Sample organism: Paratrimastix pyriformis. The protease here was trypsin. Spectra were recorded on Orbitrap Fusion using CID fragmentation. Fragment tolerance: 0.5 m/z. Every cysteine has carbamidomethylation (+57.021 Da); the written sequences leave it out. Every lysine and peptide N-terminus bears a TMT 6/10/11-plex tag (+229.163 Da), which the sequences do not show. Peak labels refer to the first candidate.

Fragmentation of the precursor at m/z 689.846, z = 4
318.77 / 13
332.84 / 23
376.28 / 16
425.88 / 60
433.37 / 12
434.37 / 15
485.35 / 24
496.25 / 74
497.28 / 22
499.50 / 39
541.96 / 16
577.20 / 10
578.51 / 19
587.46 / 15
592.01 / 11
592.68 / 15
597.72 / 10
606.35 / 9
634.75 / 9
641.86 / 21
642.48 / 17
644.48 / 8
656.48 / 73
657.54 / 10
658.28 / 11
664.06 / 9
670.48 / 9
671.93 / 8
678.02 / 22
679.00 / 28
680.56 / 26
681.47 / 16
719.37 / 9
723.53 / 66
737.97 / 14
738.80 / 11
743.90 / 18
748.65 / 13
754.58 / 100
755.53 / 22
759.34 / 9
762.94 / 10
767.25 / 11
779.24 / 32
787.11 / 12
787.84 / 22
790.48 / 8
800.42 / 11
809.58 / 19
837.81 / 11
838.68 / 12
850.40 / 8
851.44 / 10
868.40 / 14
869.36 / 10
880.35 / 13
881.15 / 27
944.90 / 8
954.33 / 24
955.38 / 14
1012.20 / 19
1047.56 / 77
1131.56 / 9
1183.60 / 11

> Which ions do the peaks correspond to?
332.84 -> b4^2 | 425.88 -> b6^2 | 496.25 -> b2 | 497.28 -> b2 13C | 499.50 -> b7^2 | 541.96 -> y9^2 | 606.35 -> y10^2 | 641.86 -> y11^2 | 656.48 -> b9^2 | 723.53 -> y12^2 | 737.97 -> b10^2 | 754.58 -> y19^3 | 767.25 -> y6 | 837.81 -> b12^2 | 850.40 -> b6 | 851.44 -> y7-17 | 868.40 -> y7 | 869.36 -> y7 13C | 880.35 -> y14^2 | 944.90 -> b14^2 or y15-18^2 | 954.33 -> y15^2 | 1183.60 -> b8

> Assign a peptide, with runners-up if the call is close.
#1 EHPAADFWQYAETLTHVQLDR (high, 99%)

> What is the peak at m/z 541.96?
Ion: y9^2. m/z: 541.96. Corresponds to the last 9 residues (TLTHVQLDR), charge 2+.

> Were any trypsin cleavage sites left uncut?
None were missed.